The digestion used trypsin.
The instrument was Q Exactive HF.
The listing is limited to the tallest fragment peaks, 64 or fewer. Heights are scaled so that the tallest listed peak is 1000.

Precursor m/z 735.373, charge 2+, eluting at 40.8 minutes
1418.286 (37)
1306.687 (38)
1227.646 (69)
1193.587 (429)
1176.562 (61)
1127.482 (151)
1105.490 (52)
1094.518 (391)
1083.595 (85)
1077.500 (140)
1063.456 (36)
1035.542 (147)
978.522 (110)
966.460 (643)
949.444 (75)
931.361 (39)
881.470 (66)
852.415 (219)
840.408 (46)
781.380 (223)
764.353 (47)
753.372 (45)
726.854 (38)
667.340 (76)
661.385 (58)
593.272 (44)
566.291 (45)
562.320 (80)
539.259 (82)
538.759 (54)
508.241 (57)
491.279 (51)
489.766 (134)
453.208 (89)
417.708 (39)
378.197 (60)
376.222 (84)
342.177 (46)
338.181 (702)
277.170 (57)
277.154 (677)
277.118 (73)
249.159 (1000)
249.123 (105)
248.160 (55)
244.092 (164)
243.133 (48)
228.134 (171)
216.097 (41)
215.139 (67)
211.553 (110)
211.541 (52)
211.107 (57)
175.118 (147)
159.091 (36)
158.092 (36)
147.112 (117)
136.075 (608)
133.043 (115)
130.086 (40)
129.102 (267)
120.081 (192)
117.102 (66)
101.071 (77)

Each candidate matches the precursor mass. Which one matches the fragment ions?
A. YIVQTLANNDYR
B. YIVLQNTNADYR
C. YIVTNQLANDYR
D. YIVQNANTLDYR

Answer: D
Matching the b and y ions to the spectrum gives 9 for A, 8 for B, 8 for C and 12 for D.

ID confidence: 99%
Interpreted peaks:
y(1)	175.118
y(2)	338.181
y(3)	453.208
y(4)	566.291
y(5)	667.340
y(6)	781.380
y(7)	852.415
y(8)	966.460
y(9)	1094.518
y(10)	1193.587
b(2)	277.154
b(3)	376.222
y(1)-NH3	158.092
y(6)-NH3	764.353
y(7)-H2O^2	417.708
y(9)-NH3	1077.500
y(9)-H2O^2	538.759
y(10)-NH3	1176.562
a(2)	249.159
p-NH3^2	726.854
internal TL	215.139
internal NT	216.097
internal VQ	228.134
internal VQN	342.177
Q immonium	101.071
Y immonium	136.075